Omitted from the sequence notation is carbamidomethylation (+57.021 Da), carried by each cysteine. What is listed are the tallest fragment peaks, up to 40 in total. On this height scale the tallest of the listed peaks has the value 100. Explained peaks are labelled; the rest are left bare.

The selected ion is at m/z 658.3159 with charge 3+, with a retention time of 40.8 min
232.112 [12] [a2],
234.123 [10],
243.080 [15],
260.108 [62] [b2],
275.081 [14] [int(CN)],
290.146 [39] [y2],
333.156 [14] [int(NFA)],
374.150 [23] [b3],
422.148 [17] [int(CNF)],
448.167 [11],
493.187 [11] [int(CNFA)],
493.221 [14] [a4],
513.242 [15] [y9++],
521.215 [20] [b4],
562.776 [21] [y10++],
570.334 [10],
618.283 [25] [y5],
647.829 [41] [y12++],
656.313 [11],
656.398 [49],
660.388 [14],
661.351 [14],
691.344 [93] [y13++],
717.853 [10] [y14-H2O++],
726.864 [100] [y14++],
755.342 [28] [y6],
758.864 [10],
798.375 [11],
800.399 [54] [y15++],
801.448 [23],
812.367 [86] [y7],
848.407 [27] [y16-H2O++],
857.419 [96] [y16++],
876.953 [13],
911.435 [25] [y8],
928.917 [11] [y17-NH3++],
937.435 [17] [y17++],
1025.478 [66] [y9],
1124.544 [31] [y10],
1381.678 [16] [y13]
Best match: VCNFASGLVNVGHNVDDR - very high
Mods: only the fixed ones; Elemental formula: C82H129N27O28S; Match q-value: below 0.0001; Measured neutral mass: 1971.926 Da; Residues whose order the peaks leave open: G7-L8, N14-D16, D17-R18

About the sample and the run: The material is from Arabidopsis thaliana. Conditions of this sample: extract: IgG bead affinity purification, in-gel tryptic digest. Digestion enzyme: trypsin. The mass spectrometer used for acquisition was maXis.